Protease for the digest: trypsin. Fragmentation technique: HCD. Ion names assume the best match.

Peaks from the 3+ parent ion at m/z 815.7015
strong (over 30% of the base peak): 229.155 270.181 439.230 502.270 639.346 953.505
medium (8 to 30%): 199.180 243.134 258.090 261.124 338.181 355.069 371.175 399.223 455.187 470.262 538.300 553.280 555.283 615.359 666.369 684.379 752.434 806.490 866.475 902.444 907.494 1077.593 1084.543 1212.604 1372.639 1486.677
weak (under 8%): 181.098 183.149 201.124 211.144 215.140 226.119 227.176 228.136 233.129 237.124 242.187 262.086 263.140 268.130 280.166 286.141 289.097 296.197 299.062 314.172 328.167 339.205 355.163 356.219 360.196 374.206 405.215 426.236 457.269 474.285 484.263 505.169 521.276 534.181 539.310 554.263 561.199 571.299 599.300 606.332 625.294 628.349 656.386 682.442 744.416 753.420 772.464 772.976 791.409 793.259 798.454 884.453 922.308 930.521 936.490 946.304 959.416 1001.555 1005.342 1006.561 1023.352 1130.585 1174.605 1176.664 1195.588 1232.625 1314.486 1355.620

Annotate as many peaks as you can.
338.181 y(2) +YR, 439.230 y(3) +T, 538.300 y(4) +V, 639.346 y(5) +T, 752.434 y(6) +I, 866.475 y(7) +N, 953.505 y(8) +S, 1084.543 y(9) +M, 1212.604 y(10) +Q, 1372.639 y(11) +C(cam), 1486.677 y(12) +N, 270.181 b(2) +(carb)-LI, 399.223 b(3) +E, 470.262 b(4) +A, 599.300 b(5) +E, 959.416 b(8) +DNM, 521.276 y(4)-17, 936.490 y(8)-17, 1195.588 y(10)-17, 1355.620 y(11)-17, 242.187 a(2), 314.172 int. IEA, 534.181 int. MNC(cam)Q

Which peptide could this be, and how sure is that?
(carb)-LIEAEDNMNC(cam)QMSNITVTYR
ID confidence: high, 99%
Alternative assignments: nothing close

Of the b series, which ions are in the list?
b2, b3, b4, b5 and b8.

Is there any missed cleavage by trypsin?
No missed sites.

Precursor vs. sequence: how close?
Referenced to the computed m/z of 815.6996, the error is +2.3 ppm.

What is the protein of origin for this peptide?
Small nuclear ribonucleoprotein Sm D3 (SNRPD3, P62318), residues 32 to 51.